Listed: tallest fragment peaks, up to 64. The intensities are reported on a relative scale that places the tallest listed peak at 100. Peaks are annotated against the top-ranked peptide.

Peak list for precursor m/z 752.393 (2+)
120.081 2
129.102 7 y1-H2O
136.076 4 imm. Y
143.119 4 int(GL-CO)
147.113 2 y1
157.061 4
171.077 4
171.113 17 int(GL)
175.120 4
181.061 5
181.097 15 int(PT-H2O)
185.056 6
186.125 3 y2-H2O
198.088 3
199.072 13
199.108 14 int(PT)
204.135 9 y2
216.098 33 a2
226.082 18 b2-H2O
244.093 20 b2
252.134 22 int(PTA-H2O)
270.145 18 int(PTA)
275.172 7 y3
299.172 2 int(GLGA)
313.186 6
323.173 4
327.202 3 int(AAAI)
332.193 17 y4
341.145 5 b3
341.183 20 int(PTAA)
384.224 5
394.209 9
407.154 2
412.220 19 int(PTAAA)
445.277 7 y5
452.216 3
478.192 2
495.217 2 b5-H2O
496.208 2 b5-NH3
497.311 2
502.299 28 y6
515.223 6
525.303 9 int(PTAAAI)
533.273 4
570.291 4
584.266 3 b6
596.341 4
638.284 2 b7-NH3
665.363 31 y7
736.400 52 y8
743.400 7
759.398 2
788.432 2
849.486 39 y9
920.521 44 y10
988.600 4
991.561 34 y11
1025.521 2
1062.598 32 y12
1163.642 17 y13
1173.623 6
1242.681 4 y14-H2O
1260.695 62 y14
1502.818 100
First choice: NEPTAAAIAYGLGAGK, confident, 99%
Chemical formula: C66H106N18O22
Matched intensity: 75%
Observed mass: 1502.771 Da
Termini: one end was not made by the enzyme

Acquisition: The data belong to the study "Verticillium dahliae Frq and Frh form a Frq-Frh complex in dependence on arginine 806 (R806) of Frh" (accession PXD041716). Taxon: Verticillium dahliae JR2. The sample: strain: JR2; material: mycelium; medium: simulated xylem medium; time: 2 days; extract: GFP pull-down eluate. Enzyme: trypsin. Instrument: Q Exactive HF. Note that fragments of known charge are reported as if singly charged.